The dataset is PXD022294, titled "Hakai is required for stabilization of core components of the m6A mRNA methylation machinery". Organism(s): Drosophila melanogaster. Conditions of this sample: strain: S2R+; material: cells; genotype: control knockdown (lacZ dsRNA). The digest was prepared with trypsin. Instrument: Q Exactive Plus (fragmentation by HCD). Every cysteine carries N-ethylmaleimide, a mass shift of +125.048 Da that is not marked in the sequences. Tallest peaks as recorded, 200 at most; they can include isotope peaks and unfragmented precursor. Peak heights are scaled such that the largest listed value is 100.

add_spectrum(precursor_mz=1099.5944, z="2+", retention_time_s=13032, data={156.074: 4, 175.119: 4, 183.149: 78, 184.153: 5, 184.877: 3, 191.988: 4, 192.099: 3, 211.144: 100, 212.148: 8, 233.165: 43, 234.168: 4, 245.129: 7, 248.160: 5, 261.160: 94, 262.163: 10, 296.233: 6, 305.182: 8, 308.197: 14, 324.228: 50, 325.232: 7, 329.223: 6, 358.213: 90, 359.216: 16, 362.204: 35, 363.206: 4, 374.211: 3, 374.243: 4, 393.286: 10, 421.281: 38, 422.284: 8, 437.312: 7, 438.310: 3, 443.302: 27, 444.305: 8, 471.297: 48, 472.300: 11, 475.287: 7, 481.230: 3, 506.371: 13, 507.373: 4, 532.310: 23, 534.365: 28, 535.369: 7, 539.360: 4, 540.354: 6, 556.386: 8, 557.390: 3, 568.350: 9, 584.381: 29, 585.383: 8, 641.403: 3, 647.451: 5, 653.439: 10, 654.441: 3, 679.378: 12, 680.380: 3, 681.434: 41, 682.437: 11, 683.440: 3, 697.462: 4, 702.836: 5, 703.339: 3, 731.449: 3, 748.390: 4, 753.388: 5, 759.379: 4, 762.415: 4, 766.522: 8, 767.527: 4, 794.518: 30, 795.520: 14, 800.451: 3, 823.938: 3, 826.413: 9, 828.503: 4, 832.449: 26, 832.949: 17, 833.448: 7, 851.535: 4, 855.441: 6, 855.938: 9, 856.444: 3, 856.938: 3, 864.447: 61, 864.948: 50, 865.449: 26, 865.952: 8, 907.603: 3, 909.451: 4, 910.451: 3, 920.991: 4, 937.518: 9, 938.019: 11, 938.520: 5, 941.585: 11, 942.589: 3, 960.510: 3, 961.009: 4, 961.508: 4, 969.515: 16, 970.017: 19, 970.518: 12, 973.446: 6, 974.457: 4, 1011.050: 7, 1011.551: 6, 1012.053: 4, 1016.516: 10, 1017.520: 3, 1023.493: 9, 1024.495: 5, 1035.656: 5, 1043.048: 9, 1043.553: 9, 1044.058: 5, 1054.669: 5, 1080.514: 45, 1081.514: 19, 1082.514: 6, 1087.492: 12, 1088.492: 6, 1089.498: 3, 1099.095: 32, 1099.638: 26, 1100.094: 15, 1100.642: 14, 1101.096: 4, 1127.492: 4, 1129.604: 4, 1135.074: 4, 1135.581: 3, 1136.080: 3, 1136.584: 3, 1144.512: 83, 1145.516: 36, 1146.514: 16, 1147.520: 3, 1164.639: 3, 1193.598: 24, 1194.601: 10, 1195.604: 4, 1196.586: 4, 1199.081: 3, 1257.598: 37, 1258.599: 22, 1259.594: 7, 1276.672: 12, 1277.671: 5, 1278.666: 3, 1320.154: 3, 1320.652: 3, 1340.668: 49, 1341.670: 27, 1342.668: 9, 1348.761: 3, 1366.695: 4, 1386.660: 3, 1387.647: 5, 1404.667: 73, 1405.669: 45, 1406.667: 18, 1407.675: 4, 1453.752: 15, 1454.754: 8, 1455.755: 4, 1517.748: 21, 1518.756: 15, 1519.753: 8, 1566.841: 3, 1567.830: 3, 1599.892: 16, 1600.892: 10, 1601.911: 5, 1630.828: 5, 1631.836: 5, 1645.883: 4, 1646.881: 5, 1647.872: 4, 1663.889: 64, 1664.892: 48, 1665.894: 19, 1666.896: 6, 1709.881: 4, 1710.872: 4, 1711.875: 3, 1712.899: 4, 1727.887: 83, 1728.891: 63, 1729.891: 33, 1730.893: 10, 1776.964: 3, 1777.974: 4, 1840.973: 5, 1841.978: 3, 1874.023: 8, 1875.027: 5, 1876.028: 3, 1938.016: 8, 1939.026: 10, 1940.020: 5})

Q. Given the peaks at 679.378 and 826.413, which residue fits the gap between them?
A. Here the gap is 147.035, a match for methionine (M) with oxidation with its residue mass of 147.035.

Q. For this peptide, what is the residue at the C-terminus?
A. Lysine, written K.

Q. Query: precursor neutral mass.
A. With 1.00728 as the proton mass, (m/z − 1.00728) × 2 = 2197.174 Da.

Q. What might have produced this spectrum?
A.
* IFPLPLIFLGNM(+15.99)M(+15.99)FGLGGTK	99%

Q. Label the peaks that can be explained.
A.
248.16: y2
305.18: y3
362.20: y4
475.29: y5
532.31: y6
679.38: y7
826.41: y8
973.45: y9
1087.49: y10
1144.51: y11
1257.60: y12
1404.67: y13
702.84: y13++
1517.75: y14
759.38: y14++
1630.83: y15
1727.89: y16
864.45: y16++
1840.97: y17
920.99: y17++
1938.02: y18
969.52: y18++
1043.05: y19++
261.16: b2
358.21: b3
471.30: b4
568.35: b5
681.43: b6
794.52: b7
941.59: b8
1054.67: b9
762.42: y8-CH4SO
909.45: y9-CH4SO
1023.49: y10-CH4SO
1080.51: y11-CH4SO
1127.49: y11-NH3
1193.60: y12-CH4SO
1340.67: y13-CH4SO
1386.66: y13-H2O
1387.65: y13-NH3
1453.75: y14-CH4SO
1566.84: y15-CH4SO
1663.89: y16-CH4SO
1709.88: y16-H2O
832.45: y16-CH4SO++
855.44: y16-H2O++
855.94: y16-NH3++
1776.96: y17-CH4SO
1874.02: y18-CH4SO
937.52: y18-CH4SO++
960.51: y18-H2O++
961.01: y18-NH3++
1011.05: y19-CH4SO++
233.17: a2
443.30: a4
540.35: a5
653.44: a6
766.52: a7
183.15: PL-CO internal
211.14: PL internal
245.13: FP internal
308.20: PLP internal
324.23: LPL internal
374.24: LIF internal
421.28: PLPL internal
437.31: LPLI internal
534.37: PLPLI internal
584.38: PLIFL internal
641.40: PLIFLG internal
184.15: PL-CO internal 13C
212.15: PL internal 13C
234.17: a2 13C
262.16: b2 13C
325.23: LPL internal 13C
359.22: b3 13C
363.21: y4 13C
422.28: PLPL internal 13C
444.31: a4 13C
472.30: b4 13C
535.37: PLPLI internal 13C
585.38: PLIFL internal 13C
654.44: a6 13C
680.38: y7 13C
682.44: b6 13C
683.44: b6 13C2
703.34: y13++ 13C
767.53: a7 13C
795.52: b7 13C
832.95: y16-CH4SO++ 13C
833.45: y16-CH4SO++ 13C2
856.44: y16-NH3++ 13C
856.94: y16-NH3++ 13C2
864.95: y16++ 13C
865.45: y16++ 13C2
865.95: y16++ 13C3
910.45: y9-CH4SO 13C
938.02: y18-CH4SO++ 13C
938.52: y18-CH4SO++ 13C2
942.59: b8 13C
961.51: y18-NH3++ 13C
970.02: y18++ 13C
970.52: y18++ 13C2
974.46: y9 13C
1011.55: y19-CH4SO++ 13C
1012.05: y19-CH4SO++ 13C2
1024.50: y10-CH4SO 13C
1043.55: y19++ 13C
1044.06: y19++ 13C2
1081.51: y11-CH4SO 13C
1082.51: y11-CH4SO 13C2
1088.49: y10 13C
1089.50: y10 13C2
1145.52: y11 13C
1146.51: y11 13C2
1147.52: y11 13C3
1194.60: y12-CH4SO 13C
1195.60: y12-CH4SO 13C2
1258.60: y12 13C
1259.59: y12 13C2
1341.67: y13-CH4SO 13C
1342.67: y13-CH4SO 13C2
1405.67: y13 13C
1406.67: y13 13C2
1407.68: y13 13C3
1454.75: y14-CH4SO 13C
1455.76: y14-CH4SO 13C2
1518.76: y14 13C
1519.75: y14 13C2
1631.84: y15 13C
1664.89: y16-CH4SO 13C
1665.89: y16-CH4SO 13C2
1666.90: y16-CH4SO 13C3
1710.87: y16-H2O 13C
1711.88: y16-H2O 13C2
1728.89: y16 13C
1729.89: y16 13C2
1730.89: y16 13C3
1777.97: y17-CH4SO 13C
1841.98: y17 13C
1875.03: y18-CH4SO 13C
1876.03: y18-CH4SO 13C2
1939.03: y18 13C
1940.02: y18 13C2

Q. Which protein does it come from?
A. UDP-sugar transporter UST74c (frc, Q95YI5), residues 130 to 149.

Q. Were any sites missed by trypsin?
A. None present.